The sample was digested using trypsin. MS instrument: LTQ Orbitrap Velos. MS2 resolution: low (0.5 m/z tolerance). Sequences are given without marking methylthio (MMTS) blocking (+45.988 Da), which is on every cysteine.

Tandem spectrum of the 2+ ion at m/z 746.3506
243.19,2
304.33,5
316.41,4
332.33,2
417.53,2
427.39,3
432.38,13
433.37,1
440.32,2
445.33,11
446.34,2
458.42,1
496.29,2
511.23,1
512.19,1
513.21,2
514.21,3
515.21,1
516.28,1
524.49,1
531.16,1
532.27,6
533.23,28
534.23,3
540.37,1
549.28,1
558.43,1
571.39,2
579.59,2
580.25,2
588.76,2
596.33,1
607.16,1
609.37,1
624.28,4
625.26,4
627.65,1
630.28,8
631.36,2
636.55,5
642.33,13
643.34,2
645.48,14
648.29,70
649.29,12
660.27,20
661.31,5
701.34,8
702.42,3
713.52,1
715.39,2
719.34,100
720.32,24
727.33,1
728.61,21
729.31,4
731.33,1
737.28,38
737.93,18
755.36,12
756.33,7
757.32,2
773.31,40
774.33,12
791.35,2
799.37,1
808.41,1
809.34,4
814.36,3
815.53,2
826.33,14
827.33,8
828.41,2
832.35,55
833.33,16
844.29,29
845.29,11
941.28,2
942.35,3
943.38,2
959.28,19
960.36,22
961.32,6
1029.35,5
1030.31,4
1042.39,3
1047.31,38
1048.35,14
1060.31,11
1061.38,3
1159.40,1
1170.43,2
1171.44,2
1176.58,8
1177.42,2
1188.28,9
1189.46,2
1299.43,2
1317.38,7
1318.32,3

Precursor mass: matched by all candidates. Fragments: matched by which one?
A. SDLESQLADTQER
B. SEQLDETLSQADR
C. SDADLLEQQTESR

A, which is SDLESQLADTQER. Count of matched b and y ions: 23 for A, 3 for B and 4 for C.

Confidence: 99%
Matched peaks:
432.38 y3
433.37 y3+i
445.33 b4
446.34 b4+i
514.21 b5-18
532.27 b5
533.23 y4
534.23 y4+i
588.76 y10^2
630.28 y5-18
642.33 b6-18
645.48 y11^2
648.29 y5
649.29 y5+i
660.27 b6
661.31 b6+i
701.34 y6-18
702.42 y6-18+i
719.34 y6
720.32 y6+i
737.28 precursor-18^2
755.36 b7-18
773.31 b7
774.33 b7+i
814.36 y7-18
815.53 y7-18+i
826.33 b8-18
832.35 y7
833.33 y7+i
844.29 b8
845.29 b8+i
959.28 b9
960.36 y8
961.32 y8+i
1029.35 y9-18
1030.31 y9-18+i
1042.39 b10-18
1047.31 y9
1048.35 y9+i
1060.31 b10
1061.38 b10+i
1176.58 y10
1177.42 y10+i
1188.28 b11
1189.46 b11+i
1299.43 b12-18
1317.38 b12
1318.32 b12+i